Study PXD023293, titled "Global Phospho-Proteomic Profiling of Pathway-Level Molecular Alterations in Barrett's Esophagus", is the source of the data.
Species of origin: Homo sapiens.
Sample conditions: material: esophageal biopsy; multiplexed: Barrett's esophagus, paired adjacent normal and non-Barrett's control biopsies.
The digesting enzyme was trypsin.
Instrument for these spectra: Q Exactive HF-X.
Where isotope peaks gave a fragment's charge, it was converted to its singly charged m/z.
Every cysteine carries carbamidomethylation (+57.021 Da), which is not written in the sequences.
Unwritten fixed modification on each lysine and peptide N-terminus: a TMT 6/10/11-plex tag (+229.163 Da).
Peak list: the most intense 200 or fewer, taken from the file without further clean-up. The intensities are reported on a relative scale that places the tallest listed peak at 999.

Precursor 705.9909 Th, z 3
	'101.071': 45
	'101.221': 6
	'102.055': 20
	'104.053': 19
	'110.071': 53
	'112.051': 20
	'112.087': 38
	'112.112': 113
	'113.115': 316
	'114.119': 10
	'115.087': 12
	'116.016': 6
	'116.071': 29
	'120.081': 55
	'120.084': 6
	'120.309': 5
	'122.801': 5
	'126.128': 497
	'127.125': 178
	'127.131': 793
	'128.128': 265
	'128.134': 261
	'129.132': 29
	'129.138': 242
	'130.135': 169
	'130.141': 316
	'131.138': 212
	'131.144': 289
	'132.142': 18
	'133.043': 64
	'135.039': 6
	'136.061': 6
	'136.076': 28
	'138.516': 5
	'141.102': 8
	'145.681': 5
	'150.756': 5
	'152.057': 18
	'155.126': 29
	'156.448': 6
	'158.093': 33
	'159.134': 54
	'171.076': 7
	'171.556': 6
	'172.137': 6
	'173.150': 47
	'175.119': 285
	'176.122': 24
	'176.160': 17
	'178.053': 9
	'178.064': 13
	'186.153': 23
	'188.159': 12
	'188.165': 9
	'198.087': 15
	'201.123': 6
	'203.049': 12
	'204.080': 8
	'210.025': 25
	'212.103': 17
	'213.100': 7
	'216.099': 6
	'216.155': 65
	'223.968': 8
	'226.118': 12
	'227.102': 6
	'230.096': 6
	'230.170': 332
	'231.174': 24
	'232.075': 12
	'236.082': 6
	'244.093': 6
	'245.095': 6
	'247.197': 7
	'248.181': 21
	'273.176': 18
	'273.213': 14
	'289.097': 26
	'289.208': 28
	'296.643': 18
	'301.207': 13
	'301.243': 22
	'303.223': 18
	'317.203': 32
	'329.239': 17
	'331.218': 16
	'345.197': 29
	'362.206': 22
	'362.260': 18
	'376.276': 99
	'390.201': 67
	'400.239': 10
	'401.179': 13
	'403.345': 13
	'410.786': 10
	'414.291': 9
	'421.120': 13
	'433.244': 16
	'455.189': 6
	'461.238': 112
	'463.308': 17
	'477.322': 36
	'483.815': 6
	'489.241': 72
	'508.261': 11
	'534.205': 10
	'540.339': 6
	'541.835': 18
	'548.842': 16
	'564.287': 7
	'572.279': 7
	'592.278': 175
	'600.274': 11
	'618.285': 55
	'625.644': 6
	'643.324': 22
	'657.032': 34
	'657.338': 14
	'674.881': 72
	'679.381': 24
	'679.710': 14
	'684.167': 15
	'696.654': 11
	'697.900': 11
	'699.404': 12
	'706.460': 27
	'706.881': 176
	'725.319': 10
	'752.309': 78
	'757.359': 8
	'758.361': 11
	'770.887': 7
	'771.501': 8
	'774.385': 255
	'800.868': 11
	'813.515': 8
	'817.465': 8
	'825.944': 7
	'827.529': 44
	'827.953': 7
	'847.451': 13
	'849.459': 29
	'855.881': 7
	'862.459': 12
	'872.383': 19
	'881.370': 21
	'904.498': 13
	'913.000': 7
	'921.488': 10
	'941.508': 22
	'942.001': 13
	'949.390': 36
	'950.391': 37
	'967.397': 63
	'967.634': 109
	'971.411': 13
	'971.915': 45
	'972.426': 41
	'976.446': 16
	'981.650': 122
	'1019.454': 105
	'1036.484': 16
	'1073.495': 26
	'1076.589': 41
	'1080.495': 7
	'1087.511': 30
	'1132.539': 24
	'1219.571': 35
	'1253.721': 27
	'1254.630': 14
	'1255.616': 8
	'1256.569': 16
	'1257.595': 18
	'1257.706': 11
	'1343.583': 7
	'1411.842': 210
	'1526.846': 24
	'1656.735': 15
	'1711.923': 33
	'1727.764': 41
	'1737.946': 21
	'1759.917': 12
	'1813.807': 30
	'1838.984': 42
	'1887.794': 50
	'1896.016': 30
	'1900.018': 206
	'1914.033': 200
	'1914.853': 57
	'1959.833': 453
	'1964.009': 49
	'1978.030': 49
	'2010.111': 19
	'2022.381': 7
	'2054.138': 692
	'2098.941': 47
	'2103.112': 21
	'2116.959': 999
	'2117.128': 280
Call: CAMCQSIFDREANER (prob. 99%)
Modified residues: only the fixed ones; Calculated monoisotopic mass: 2114.9499 Da; Bonds covered: 10 of 14; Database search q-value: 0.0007; Organism: Homo sapiens; Order taken from the database: Q5-S6, F8-D9, A12-E14
Ion assignments:
| m/z | ion |
|---|---|
| 101.071 | imm Q |
| 102.055 | imm E |
| 104.053 | imm M |
| 112.087 | imm R-17 |
| 120.081 | imm F |
| 126.128 | reporter |
| 127.125 | reporter |
| 127.131 | reporter |
| 128.128 | reporter |
| 128.134 | reporter |
| 129.132 | reporter |
| 129.138 | reporter |
| 130.135 | reporter |
| 130.141 | reporter |
| 131.138 | reporter |
| 131.144 | reporter |
| 132.142 | reporter+i |
| 133.043 | imm C(cam) |
| 158.093 | y1-17 |
| 175.119 | y1 |
| 176.122 | y1+i |
| 230.170 | whole tag |
| 231.174 | whole tag+i |
| 362.206 | a1 |
| 390.201 | b1 |
| 401.179 | y3-17 |
| 433.244 | a2 |
| 461.238 | b2 |
| 489.241 | y4 |
| 564.287 | a3 |
| 592.278 | b3 |
| 600.274 | y5-18 |
| 618.285 | y5 |
| 752.309 | b4 |
| 757.359 | y6-17 |
| 774.385 | y6 |
| 872.383 | y7-17 |
| 949.390 | b6-18 |
| 950.391 | b6-18+i |
| 967.397 | b6 |
| 1019.454 | y8-17 |
| 1036.484 | y8 |
| 1132.539 | y9-17 |
| 1219.571 | y10-17 |